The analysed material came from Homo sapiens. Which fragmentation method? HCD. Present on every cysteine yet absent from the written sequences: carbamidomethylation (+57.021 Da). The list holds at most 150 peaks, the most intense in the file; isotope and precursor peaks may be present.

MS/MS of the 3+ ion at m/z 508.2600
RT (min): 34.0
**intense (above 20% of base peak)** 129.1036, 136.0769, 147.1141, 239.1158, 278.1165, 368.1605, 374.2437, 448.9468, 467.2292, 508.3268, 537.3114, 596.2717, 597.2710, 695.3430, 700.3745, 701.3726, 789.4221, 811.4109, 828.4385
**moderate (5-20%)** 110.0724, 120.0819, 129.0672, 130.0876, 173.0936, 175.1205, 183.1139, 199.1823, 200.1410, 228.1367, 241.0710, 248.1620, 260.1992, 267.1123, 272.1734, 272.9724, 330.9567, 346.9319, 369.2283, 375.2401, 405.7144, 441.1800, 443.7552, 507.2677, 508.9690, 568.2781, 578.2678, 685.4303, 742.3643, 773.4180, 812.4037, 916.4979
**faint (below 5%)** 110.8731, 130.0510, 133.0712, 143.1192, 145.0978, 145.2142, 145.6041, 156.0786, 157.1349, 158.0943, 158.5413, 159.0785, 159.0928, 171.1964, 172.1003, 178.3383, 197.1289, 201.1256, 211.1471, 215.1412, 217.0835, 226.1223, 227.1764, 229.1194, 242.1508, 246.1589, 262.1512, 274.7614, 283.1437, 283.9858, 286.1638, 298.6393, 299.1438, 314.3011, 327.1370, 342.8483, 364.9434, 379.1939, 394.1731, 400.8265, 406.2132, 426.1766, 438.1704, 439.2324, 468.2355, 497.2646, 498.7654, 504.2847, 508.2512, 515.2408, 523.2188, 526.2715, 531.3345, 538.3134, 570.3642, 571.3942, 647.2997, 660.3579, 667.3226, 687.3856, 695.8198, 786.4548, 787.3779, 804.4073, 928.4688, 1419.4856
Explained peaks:
y1 147.1141
y2 260.1992
y3 374.2437
y4 537.3114
y5 700.3745
y6 828.4385
b2 239.1158
b3 368.1605
b4 467.2292
b5 596.2717
b5++ 298.6393
b6 695.3430
y1-H2O 129.1036
y1-NH3 130.0876
y6-NH3 811.4109
b5-H2O 578.2678
a4 439.2324
a5 568.2781
int. VQ-CO 200.1410
int. EV-CO 201.1256
int. VQ 228.1367
int. EV 229.1194
int. HE 267.1123
int. YN 278.1165
int. YY-CO 299.1438
int. YY 327.1370
int. YYN 441.1800
imm(H) 110.0724
imm(Y) 136.0769
b4 isotope 468.2355
y4 isotope 538.3134
b5 isotope 597.2710
y5 isotope 701.3726
Top hit: THEVEVQYYNIK
Estimated confidence: 0.99
PTMs: none | Elemental formula: C69H103N17O22 | Calculated mass: 1521.7464 Da | Share of listed intensity explained: 60% | Backbone bonds with an ion: 10 of 11 | Residues whose order the peaks leave open: T1-H2